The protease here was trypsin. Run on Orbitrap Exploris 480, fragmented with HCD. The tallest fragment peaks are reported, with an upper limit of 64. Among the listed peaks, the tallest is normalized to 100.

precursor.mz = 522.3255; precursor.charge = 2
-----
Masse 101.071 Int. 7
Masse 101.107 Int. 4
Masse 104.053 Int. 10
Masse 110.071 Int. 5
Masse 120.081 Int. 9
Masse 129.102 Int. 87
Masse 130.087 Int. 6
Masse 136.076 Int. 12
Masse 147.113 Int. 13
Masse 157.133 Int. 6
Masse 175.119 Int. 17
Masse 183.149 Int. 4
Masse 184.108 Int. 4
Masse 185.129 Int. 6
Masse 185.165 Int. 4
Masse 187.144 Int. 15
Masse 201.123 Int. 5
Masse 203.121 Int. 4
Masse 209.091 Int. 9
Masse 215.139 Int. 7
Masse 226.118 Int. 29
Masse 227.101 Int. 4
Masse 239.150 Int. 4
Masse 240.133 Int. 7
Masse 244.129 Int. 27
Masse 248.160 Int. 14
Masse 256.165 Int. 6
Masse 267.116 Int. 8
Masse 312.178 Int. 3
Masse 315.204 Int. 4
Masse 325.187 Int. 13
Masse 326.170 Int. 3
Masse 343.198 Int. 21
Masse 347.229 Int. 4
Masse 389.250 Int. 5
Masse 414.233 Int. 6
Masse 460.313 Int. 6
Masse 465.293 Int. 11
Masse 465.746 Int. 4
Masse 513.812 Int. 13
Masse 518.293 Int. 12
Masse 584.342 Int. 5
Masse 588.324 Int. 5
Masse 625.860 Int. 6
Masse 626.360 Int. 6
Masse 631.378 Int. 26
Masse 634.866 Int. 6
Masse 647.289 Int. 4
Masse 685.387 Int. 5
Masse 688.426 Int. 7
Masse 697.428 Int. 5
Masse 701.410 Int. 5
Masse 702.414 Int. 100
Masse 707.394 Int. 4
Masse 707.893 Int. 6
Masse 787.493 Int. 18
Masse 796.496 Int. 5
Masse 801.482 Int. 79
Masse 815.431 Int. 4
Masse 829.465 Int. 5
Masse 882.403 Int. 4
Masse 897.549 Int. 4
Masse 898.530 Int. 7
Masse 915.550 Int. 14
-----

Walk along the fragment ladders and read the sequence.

Precursor m/z = 522.3255, charge = 2+, neutral mass = 1042.636 Da.

Beginning at water plus a proton (19.018), read the y ions from the C-terminus:
y1 147.113: +128.095 = K
y2 248.160: +101.047 = T
y3 347.229: +99.069 = V
y4 460.313: +113.084 = L/I
y6 688.426: +228.113 = a gap that may be D + L/I, or E + V, or M + P (this step gives no order)
y7 787.493: +99.067 = V
y8 915.550: +128.057 = Q
Step from the final y ion to the whole peptide (MH+): 128.09 = K

The b ladder begins at 1.007 (a proton) and is read from the N-terminus:
b(n) 584.342: +583.335 = unidentified residues
b(n) 697.428: +113.086 = L/I
b(n) 796.496: +99.068 = V
b(n) 897.549: +101.053 = T
(MH+ - H2O) less the final b ion: 128.08 = K

So far the sequence reads KQV(228.113 Da)LVTK, with masses in place of the unread parts. Read L as L or I.

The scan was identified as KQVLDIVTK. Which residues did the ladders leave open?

LD accounts for the 228.113 gap (calc. 228.111).
Whole peptide: calculated 1042.639 Da, measured 1042.636.

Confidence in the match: 0.99
Explained peaks: 101.071 is imm. Q, 101.107 is a1, 129.102 is y1-H2O, 130.087 is y1-NH3, 147.113 is y1, 239.150 is b2-H2O, 240.133 is b2-NH3, 248.160 is y2, 347.229 is y3, 460.313 is y4, 513.812 is precursor-NH3++, 584.342 is b5, 688.426 is y6, 697.428 is b6, 787.493 is y7, 796.496 is b7, 897.549 is b8, 898.530 is y8-NH3, 915.550 is y8
Probable second peptide in the scan: DKVALETLR, charge 2, m/z 522.81; its peaks: 175.119 is y1, 244.129 is b2, 343.198 is b3, 389.250 is y3, 414.233 is b4, 518.293 is y4, 631.378 is y5, 702.414 is y6, 801.482 is y7